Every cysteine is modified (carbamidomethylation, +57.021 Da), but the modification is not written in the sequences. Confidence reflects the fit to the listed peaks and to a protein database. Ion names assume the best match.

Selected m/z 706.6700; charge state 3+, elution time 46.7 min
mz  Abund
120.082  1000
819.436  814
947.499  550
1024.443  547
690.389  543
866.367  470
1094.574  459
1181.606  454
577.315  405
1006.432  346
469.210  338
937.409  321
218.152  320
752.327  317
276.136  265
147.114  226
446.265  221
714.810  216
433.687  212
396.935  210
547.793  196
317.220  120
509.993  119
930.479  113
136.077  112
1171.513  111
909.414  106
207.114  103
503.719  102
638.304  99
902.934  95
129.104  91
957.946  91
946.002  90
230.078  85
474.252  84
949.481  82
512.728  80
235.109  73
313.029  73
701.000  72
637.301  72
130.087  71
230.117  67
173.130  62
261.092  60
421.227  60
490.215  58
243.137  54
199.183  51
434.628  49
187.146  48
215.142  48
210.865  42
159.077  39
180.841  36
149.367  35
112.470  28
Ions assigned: 147.114 = y1 +K; 218.152 = y2 +A; 317.220 = y3 +V; 446.265 = y4 +E; 690.389 = y6 +IM; 819.436 = y7 +E; 947.499 = y8 +Q; 474.252 = y8^2+; 1094.574 = y9 +F; 547.793 = y9^2+; 1181.606 = y10 +S; 421.227 = b3 +RYT; 637.301 = b5 +SE; 752.327 = b6 +D; 866.367 = b7 +N; 433.687 = b7^2+; 937.409 = b8 +A; 469.210 = b8^2+; 1024.443 = b9 +S; 512.728 = b9^2+; 1171.513 = b10 +F; 714.810 = b12^2+ +QE; 129.104 = y1-18; 130.087 = y1-17; 930.479 = y8-17; 1006.432 = b9-18; 503.719 = b9-18^2+; 909.414 = a8; 701.000 = parent-17^3+; 159.077 = internal AS; 207.114 = internal SF-28; 215.142 = internal EI-28; 230.078 = internal DN; 235.109 = internal SF; 243.137 = internal EI; 261.092 = internal ME; 276.136 = internal FQ; 120.082 = immonium F; 136.077 = immonium Y
Best match: RYTSEDNASFQEIMEVAK
Probability correct: 99%
Lower-ranked matches: none found
Formula: C90H140N24O33S; Calculated mass: 2116.9735 Da; Precursor error: +6.9 ppm; Intensity explained: 84%; Cleavages seen: 13 of 17; Protein match: Splicing factor ESS-2 homolog (ESS2, Q96DF8); Position in protein: 154-171; Species: Homo sapiens; Measured neutral mass: 2116.988 Da

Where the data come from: The sample analysed here came from Homo sapiens. Fragmentation was carried out by HCD.